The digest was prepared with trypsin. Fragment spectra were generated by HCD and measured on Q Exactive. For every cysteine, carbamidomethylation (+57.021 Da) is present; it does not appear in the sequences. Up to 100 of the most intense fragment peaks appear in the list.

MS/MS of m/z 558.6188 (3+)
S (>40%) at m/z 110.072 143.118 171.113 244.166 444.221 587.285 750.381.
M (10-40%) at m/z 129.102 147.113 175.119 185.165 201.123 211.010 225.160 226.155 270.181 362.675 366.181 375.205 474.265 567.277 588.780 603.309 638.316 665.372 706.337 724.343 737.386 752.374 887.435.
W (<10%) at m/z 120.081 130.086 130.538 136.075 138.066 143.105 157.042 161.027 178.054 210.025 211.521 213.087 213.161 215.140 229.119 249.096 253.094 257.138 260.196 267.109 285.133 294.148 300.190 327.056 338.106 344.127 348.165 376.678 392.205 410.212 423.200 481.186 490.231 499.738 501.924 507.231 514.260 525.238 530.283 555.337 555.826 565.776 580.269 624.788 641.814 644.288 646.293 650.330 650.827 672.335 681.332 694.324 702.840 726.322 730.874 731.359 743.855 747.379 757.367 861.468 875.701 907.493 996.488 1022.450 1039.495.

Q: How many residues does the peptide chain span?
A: 15 residues.

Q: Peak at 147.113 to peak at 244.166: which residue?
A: gap=97.053; residue=proline (P); residue mass=97.053

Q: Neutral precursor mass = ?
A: 1672.835 Da, i.e. (m/z − 1.00728) × 3.

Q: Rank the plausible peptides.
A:
- GLVLDHGTR[Deamidated]HPDMPK, 90%

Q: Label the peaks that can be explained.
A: 147.113 [y1] | 244.166 [y2] | 375.205 [y3] | 490.231 [y4] | 587.285 [y5] | 294.148 [y5(2+)] | 724.343 [y6] | 362.675 [y6(2+)] | 1039.495 [y9] | 588.780 [y10(2+)] | 646.293 [y11(2+)] | 702.840 [y12(2+)] | 752.374 [y13(2+)] | 171.113 [b2] | 270.181 [b3] | 650.330 [b12(2+)] | 129.102 [y1-18] | 130.086 [y1-17] | 226.155 [y2-18] | 706.337 [y6-18] | 580.269 [y10-17(2+)] | 694.324 [y12-17(2+)] | 743.855 [y13-17(2+)] | 641.814 [b12-17(2+)] | 143.118 [a2] | 185.165 [int. LV-28] | 201.123 [int. LD-28] | 213.087 [int. PD] | 213.161 [int. LV] | 229.119 [int. LD] | 253.094 [int. DH] | 344.127 [int. PDM] | 392.205 [int. R[Deamidated]HP] | 423.200 [int. LDHG] | 481.186 [int. HPDM] | 507.231 [int. R[Deamidated]HPD] | 110.072 [immonium H] | 650.827 [b12(2+) iso1]

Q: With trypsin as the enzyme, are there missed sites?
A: No missed sites.

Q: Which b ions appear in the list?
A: b2, b3 and b12.